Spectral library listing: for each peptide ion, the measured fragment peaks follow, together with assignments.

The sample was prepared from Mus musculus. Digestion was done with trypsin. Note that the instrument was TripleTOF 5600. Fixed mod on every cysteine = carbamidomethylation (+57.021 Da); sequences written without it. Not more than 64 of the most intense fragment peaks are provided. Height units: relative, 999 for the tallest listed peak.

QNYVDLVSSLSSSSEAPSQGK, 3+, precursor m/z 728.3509
270.144(58) "int. SSL-H2O"
288.154(66) "int. SSL"
295.142(98)
315.164(54) "y3-NH3"
332.197(66) "y3"
389.152(63) "b3-NH3"
419.225(55) "y4"
443.185(69)
488.217(89) "b4-NH3"
505.242(74) "b4"
516.279(999) "y5"
517.297(70)
586.217(54)
587.312(347) "y6"
587.336(78)
602.252(66) "b5-H2O"
603.254(78)
605.275(56)
693.866(63)
695.352(57)
715.338(58) "b6-H2O"
716.331(136) "b6-NH3"
716.353(167) "y7"
716.377(58)
733.336(55)
733.355(71) "b6"
733.379(79)
803.380(253) "y8"
803.406(222)
815.369(65)
815.392(81) "b7-NH3"
821.404(54)
832.410(191) "b7"
833.436(54)
839.432(83)
890.398(105)
890.435(180) "y9"
901.419(81)
902.441(62) "b8-NH3"
919.447(54) "b8"
920.487(57)
938.482(117)
970.474(85)
977.448(245) "y10"
977.487(82)
988.463(77) "b9-H2O"
994.646(56)
1028.434(55)
1028.482(55)
1040.496(67)
1051.553(55)
1064.447(82)
1064.494(157) "y11"
1065.473(62)
1101.540(74) "b10-H2O"
1119.564(73) "b10"
1123.693(54)
1151.524(71)
1206.584(62) "b11"
1275.616(65) "b12-H2O"
1386.655(184)
1521.756(54)
1655.894(104)
1733.882(90)
Confidence: 0.99

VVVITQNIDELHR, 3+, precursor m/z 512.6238
110.070(407) "imm H"
120.082(356)
171.148(999) "a2"
175.114(277)
185.161(328)
199.140(504) "b2"
221.134(317)
230.110(360)
235.114(240)
251.143(240)
260.199(277)
269.129(321)
275.117(289)
294.148(318)
298.210(397) "b3"
312.179(239) "y2"
330.185(299)
356.199(238)
371.184(278)
371.229(277)
376.188(209)
389.243(317)
412.175(238)
425.264(277) "y3"
425.314(288)
426.254(317)
431.229(531)
450.217(238)
457.243(288) "int. ITQN"
460.264(321)
460.280(522)
494.301(248)
507.265(603)
520.315(436)
527.275(231)
535.288(241)
554.305(688) "y4"
559.334(722)
559.368(317)
568.276(359)
568.298(358)
595.378(279)
622.299(562)
656.377(239)
666.409(356)
669.323(717) "y5"
669.359(479) "y11²⁺"
681.395(418)
706.412(681)
723.333(367)
723.351(241)
753.434(209)
767.421(220)
782.415(407) "y6"
794.425(209)
807.455(760)
807.490(238)
881.487(754)
896.459(890) "y7"
911.386(602)
926.542(219)
1010.550(317)
1024.540(239)
1125.566(883) "y9"
Confidence: 0.99